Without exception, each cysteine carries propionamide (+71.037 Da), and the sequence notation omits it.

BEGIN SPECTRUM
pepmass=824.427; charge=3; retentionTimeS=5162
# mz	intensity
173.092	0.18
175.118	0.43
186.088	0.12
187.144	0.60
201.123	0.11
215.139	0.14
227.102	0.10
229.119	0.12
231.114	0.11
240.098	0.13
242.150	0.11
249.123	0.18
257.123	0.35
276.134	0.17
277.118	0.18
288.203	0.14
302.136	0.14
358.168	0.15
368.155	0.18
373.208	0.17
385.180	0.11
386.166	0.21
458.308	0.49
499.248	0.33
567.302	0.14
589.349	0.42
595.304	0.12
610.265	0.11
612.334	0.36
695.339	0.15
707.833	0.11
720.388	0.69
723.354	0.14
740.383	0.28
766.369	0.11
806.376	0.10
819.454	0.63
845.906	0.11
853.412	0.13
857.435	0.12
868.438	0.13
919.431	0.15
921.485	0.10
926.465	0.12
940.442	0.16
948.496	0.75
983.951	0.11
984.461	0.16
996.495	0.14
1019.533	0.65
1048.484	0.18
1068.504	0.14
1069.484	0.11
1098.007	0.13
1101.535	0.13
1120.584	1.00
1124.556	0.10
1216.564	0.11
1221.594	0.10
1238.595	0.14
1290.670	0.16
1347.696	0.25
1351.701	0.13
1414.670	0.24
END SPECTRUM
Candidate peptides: {"AGQELLQQQQGGITAEVMMGILR": "99%"}
Chemical formula: C104H179N31O34S2
Calculated monoisotopic mass: 2470.2672 Da
Explained intensity: 74%
From protein: Secernin-2 (SCRN2, F1N3R0)
Neutral mass: 2470.259 Da
Marked peaks:
173.092: internal-TA
175.118: y1
186.088: internal-GQ
187.144: internal-IT-CO
201.123: internal-EV-CO
215.139: internal-IT
229.119: internal-EV
231.114: internal-VM
240.098: b3-NH3
242.150: internal-LQ
257.123: b3
288.203: y2
302.136: internal-TAE
358.168: a4
368.155: b4-H2O
385.180: internal-QQQ
386.166: b4
458.308: y4
499.248: b5
589.349: y5
595.304: b6-NH3
612.334: b6
720.388: y6
723.354: b7-NH3
740.383: b7
819.454: y7
857.435: y16-H2O(2+)
868.438: b8
948.496: y8
996.495: b9
1019.533: y9
1120.584: y10
1124.556: b10
1221.594: b12-NH3
1238.595: b12
1290.670: y12
1347.696: y13
1351.701: b13

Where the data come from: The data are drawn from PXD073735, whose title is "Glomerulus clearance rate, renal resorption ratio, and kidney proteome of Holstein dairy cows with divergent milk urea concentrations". The sample was sourced from Bos taurus. Experimental condition: strain: German Holstein; material: kidney cortex and medulla; medium: total mixed ration, 15% crude protein. Digested with trypsin. The measurements were made on Q Exactive HF.